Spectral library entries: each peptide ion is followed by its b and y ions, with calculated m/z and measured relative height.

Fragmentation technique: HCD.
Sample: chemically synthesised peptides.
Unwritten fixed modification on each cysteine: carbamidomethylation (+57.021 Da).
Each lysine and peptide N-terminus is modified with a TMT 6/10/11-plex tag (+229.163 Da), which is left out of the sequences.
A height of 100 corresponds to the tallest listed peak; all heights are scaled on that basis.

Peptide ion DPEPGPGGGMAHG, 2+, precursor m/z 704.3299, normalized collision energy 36
1195.562[30%] "b11"
1124.524[31%] "b10"
1063.463[14%] "y12"
993.484[31%] "b9"
936.462[6%] "b8"
879.441[6%] "b7"
837.367[36%] "y10"
740.314[6%] "y9"
725.367[24%] "b5"
683.293[14%] "y8"
668.345[5%] "b4"
571.292[77%] "b3"
529.219[5%] "y6"
472.197[5%] "y5"
442.250[5%] "b2"
415.176[5%] "y4"
345.197[75%] "b1"
284.135[22%] "y3"
213.098[100%] "y2"

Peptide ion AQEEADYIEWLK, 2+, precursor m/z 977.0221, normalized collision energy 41
1464.684[2%] "b10"
1278.605[18%] "b9"
1266.693[2%] "y8"
1195.656[1%] "y7"
1149.562[16%] "b8"
1080.629[6%] "y6"
1036.479[37%] "b7"
917.566[5%] "y5"
873.415[100%] "b6"
804.482[15%] "y4"
758.388[14%] "b5"
687.351[35%] "b4"
675.439[24%] "y3"
558.308[29%] "b3"
489.360[29%] "y2"
429.266[32%] "b2"
376.276[55%] "y1"
301.207[42%] "b1"

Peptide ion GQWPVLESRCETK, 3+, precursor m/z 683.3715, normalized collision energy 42
1447.778[6%] "y10"
1039.577[8%] "b7"
1009.530[4%] "y6"
910.535[13%] "b6"
817.432[4%] "y11++"
797.451[29%] "b5"
786.396[5%] "b11++"
766.397[24%] "y4"
724.392[24%] "y10++"
698.382[6%] "b4"
675.866[3%] "y9++"
641.859[4%] "b9++"
626.332[4%] "y8++"
606.366[16%] "y3"
601.330[78%] "b3"
505.269[33%] "y6++"
477.323[32%] "y2"
415.250[100%] "b2"
376.276[58%] "y1"
287.192[34%] "b1"

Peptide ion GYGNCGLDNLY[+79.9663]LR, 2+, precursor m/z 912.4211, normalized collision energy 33
1649.723[14%] "b12"
1537.651[8%] "y12"
1536.639[8%] "b11"
1374.587[13%] "y11"
1317.566[5%] "y10"
1293.609[13%] "b10"
1203.523[5%] "y9"
1180.525[18%] "b9"
1066.483[80%] "b8"
1043.492[15%] "y8"
986.471[6%] "y7"
951.456[20%] "b7"
838.372[20%] "b6"
781.350[15%] "b5"
758.360[100%] "y5"
644.317[7%] "y4"
621.319[23%] "b4"
531.233[11%] "y3"
507.276[14%] "b3"
450.255[24%] "b2"
288.203[15%] "y2"
287.192[23%] "b1"
175.119[59%] "y1"

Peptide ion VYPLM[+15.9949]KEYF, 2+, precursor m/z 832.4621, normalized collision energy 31
1335.686[20%] "y8"
1172.622[33%] "y7"
1075.570[2%] "y6"
962.485[6%] "y5"
849.474[3%] "b5"
815.450[20%] "y4"
749.923[16%] "b8++"
702.439[15%] "b4"
668.391[22%] "b7++"
603.870[4%] "b6++"
589.355[4%] "b3"
586.815[4%] "y7++"
492.302[93%] "b2"
329.239[100%] "b1"
166.086[1%] "y1"